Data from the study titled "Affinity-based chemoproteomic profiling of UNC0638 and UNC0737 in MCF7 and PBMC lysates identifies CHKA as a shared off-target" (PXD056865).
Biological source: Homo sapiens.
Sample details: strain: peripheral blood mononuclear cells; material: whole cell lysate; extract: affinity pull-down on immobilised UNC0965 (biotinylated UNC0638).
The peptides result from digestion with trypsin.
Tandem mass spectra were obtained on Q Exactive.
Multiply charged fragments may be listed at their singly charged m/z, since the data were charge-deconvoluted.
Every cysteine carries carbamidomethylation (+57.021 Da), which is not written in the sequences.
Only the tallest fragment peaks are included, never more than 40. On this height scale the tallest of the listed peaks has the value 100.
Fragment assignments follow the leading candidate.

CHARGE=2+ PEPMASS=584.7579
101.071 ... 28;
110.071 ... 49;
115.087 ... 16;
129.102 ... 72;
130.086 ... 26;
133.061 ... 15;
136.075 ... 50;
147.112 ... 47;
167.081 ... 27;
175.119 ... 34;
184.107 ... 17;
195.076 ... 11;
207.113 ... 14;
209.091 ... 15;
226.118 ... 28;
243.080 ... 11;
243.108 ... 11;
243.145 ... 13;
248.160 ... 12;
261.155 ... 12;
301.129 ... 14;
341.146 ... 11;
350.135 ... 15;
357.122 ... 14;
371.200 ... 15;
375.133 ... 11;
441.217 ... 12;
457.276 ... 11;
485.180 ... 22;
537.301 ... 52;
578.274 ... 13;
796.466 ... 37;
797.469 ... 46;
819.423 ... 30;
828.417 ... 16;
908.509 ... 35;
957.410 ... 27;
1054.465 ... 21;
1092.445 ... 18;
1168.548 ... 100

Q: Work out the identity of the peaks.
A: y1+ +K at 147.11; y3+ +YM at 441.22; y4+ +H at 578.27; y7+ +SEY at 957.41; y8+ +P at 1054.47; y1-H2O+ at 129.10; y1-NH3+ at 130.09; b2-NH3+ at 195.08; a2+ at 184.11; H immonium at 110.07; Y immonium at 136.08

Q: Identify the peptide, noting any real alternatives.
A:
1. NPSEYHYMK | 99%

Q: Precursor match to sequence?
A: Calculation gives m/z 584.7582, hence an error of -0.6 ppm.